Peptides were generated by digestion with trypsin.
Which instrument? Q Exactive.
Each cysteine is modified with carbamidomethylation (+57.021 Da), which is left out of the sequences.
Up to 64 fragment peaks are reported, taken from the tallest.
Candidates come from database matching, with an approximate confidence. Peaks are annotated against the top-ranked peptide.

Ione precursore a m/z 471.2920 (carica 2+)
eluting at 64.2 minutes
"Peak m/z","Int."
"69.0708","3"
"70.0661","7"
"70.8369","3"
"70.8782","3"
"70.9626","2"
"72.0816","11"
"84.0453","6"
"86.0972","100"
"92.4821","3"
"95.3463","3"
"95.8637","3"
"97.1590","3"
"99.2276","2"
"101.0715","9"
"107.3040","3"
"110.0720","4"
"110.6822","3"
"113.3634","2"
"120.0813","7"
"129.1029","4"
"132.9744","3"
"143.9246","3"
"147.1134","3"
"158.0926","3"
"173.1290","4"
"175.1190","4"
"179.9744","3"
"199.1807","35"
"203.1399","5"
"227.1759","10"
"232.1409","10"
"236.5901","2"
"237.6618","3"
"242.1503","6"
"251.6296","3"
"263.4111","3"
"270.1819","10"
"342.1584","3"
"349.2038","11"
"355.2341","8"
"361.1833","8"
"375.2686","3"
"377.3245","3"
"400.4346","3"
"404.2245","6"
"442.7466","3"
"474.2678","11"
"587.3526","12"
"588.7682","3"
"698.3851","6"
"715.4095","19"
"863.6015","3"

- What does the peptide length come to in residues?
  Residue count: 8.

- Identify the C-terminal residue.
  Arginine [R].

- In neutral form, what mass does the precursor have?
  940.569 Da, calculated as (m/z − 1.00728) × 2.

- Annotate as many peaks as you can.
  175.1190: y(1) | 232.1409: y(2) | 361.1833: y(3) | 474.2678: y(4) | 587.3526: y(5) | 715.4095: y(6) | 227.1759: b(2) | 355.2341: b(3) | 158.0926: y(1)-NH3 | 698.3851: y(6)-NH3 | 349.2038: y(6)-H2O(2+) | 199.1807: a(2) | 242.1503: IQ internal | 84.0453: imm(E-H2O) | 86.0972: imm(L/I) | 101.0715: imm(Q)

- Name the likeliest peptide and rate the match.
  {"IIQLIEGR": 0.99}

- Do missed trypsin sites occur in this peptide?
  Zero.

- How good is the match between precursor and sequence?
  m/z calculated: 471.2926. Resulting error: -1.2 ppm.

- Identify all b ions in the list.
  b2 and b3.

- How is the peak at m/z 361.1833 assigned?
  The ion at m/z 361.1833 is y(3), corresponding to the last 3 residues (EGR), charge 1+.